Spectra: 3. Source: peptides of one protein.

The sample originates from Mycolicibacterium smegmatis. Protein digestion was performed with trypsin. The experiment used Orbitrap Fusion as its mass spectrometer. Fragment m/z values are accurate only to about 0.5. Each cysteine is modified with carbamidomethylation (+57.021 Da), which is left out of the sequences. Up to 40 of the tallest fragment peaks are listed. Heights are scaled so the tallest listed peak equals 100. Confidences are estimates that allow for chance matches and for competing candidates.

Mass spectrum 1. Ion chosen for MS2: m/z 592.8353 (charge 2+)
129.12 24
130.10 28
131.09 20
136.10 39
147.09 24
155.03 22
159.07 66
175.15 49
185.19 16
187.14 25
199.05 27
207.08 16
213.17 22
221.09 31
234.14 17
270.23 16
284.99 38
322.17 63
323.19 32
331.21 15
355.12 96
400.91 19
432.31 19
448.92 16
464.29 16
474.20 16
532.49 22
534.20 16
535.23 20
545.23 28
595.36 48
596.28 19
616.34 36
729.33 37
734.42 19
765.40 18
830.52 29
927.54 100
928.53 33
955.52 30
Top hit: SAVPTLAAALDR [confident]
Fragment matches: y9 (927.54), b4 (355.12), b2 (159.07), y1 (175.15), y7 (729.33), y6 (616.34), y9 13C (928.53), y8 (830.52), y5 (545.23), y4 (474.20), y9 2+ (464.29)

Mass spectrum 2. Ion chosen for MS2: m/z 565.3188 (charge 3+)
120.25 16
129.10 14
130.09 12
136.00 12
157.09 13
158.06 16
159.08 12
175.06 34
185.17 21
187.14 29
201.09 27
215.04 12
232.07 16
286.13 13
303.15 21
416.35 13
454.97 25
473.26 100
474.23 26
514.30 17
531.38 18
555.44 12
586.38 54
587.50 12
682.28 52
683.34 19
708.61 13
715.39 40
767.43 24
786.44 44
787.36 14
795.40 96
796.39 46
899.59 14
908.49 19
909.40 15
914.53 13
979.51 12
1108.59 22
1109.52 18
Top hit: RPEMPALLAELGLAGR [confident]
Fragment matches: y5 (473.26), b7 (795.40), y6 (586.38), b6 (682.28), b7 13C (796.39), y8 (786.44), y7 (715.39), y1 (175.06), y5 13C (474.23), b8 2+ (454.97), a7 (767.43), b10 (1108.59), y3 (303.15), b6 13C (683.34), b8 (908.49), b10 13C (1109.52), b4 (514.30), y1-NH3 (158.06), y2 (232.07), y9 (899.59), a1 (129.10), y8 13C (787.36), y4 (416.35), y3-NH3 (286.13), y1-H2O (157.09), y6 13C (587.50), y2-NH3 (215.04), b9 (979.51)

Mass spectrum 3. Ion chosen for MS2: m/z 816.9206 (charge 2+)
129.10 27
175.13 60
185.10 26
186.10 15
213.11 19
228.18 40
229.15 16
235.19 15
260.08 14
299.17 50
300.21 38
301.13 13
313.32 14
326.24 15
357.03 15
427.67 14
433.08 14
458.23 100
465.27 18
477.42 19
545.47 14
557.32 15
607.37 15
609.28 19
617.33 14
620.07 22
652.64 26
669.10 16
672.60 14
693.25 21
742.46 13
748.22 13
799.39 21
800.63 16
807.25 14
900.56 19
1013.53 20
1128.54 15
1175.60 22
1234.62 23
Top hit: AAGPHADITLLDPADR [confident]
Fragment matches: y4 (458.23), y1 (175.13), b12 (1175.60), y7 (799.39), y9 (1013.53), y8 (900.56), y12 2+ (669.10), y10 (1128.54)

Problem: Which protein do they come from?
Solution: Coproporphyrinogen III oxidase (hemY, I7FCD0).

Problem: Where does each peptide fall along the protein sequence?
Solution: AAGPHADITLLDPADR (24-39), RPEMPALLAELGLAGR (65-80), SAVPTLAAALDR (181-192).

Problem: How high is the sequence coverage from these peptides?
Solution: Coverage 10% (44/453 residues).